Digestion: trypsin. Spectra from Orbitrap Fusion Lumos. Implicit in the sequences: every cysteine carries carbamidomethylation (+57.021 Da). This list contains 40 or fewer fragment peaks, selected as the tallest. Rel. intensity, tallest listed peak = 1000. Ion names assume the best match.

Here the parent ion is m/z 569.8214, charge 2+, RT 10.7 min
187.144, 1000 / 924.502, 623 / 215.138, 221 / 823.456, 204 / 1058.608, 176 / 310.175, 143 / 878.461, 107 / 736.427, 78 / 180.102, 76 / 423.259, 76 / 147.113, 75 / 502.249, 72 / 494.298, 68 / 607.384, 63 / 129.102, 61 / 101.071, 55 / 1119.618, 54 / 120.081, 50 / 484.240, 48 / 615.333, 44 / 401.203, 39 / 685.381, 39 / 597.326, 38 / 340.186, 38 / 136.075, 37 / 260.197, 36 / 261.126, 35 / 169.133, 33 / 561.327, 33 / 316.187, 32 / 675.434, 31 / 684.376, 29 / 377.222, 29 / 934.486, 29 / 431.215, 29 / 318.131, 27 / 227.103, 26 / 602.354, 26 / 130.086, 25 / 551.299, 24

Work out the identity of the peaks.
129.102 [y(1)-18] | 130.086 [y(1)-17] | 136.075 [Imm-Y] | 147.113 [y(1)] | 187.144 [a(2)] | 215.138 [b(2)] | 310.175 [y(2)] | 316.187 [b(3)] | 318.131 [int TSE] | 401.203 [int SELA] | 423.259 [y(3)] | 431.215 [int LTSE] | 494.298 [y(4)] | 607.384 [y(5)] | 736.427 [y(6)] | 823.456 [y(7)] | 924.502 [y(8)]

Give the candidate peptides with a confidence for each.
TLTSELALYK
Match confidence: very strong, 99%
Next best: none

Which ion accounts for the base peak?
Peak at m/z 187.144, assigned a(2): the first 2 residues (TL), charge 1+, minus CO.

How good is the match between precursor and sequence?
Taking 569.8213 as the calculated m/z, the error equals +0.1 ppm.

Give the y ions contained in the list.
y1, y2, y3, y4, y5, y6, y7 and y8.